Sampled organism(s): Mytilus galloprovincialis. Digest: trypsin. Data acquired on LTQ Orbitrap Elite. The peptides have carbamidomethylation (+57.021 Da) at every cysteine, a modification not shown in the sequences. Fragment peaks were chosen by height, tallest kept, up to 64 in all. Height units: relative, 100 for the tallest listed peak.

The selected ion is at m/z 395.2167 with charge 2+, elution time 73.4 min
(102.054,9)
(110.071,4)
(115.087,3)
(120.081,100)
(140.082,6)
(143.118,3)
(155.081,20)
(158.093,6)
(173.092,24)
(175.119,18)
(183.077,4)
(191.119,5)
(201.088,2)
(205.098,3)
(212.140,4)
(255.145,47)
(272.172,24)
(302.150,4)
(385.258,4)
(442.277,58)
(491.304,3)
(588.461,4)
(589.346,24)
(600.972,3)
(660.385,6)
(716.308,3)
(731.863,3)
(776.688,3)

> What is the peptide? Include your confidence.
EAFGLPR
ID confidence: 0.99

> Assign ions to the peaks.
175.119 (y1), 272.172 (y2), 385.258 (y3), 442.277 (y4), 589.346 (y5), 660.385 (y6), 201.088 (b2), 158.093 (y1-NH3), 255.145 (y2-NH3), 183.077 (b2-H2O), 102.054 (a1), 173.092 (a2), 205.098 (FG internal), 120.081 (F immonium)